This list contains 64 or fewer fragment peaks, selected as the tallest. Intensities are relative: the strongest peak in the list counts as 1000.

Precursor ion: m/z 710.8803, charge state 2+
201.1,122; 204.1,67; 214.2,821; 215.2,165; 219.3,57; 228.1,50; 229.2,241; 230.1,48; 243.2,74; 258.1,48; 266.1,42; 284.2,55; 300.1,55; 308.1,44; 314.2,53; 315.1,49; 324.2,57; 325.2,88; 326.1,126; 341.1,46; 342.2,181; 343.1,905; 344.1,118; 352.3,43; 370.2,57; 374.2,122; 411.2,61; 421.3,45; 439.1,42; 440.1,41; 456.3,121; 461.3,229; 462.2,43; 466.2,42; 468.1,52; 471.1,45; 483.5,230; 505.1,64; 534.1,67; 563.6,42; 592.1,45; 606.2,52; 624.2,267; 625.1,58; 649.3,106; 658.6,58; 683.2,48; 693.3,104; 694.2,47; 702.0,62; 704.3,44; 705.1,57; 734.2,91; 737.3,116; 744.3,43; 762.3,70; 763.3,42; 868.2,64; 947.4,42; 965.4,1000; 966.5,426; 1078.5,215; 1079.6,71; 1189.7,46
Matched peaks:
mz,ion
204.1,y2
214.2,b2
300.1,y3-NH3
325.2,b3-H2O
326.1,b3-NH3
343.1,b3
374.2,y4
439.1,b4-NH3
456.3,b4
461.3,y5
462.2,y5 iso1
483.5,y9^2+
606.2,y6-H2O
624.2,y6
625.1,y6 iso1
702.0,prec-H2O^2+
737.3,y7
947.4,y9-H2O
965.4,y9
966.5,y9 iso1
1078.5,y10
1079.6,y10 iso1
Hits:
1. NVELPMIYSGIGK, high, 99%
Calculated mass: 1419.7432 Da
Matched intensity: 64%
Cleavages seen: 8 of 12
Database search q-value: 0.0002
Species: Bacillus subtilis
Observed mass: 1419.746 Da
Order not shown by the fragments: N1-V2, P5-M6, G10-I11, G12-K13

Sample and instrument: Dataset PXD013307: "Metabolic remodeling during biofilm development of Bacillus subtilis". Taxonomy: Bacillus subtilis subsp. subtilis NCIB 3610 = ATCC 6051 = DSM 10. Sample conditions: strain: NCIB 3610; material: pellicle biofilm cells; time: 32 h. Protein cleavage by trypsin. The data were collected using HCD fragmentation. Fragments were measured at unit resolution, so match them within 0.5 m/z.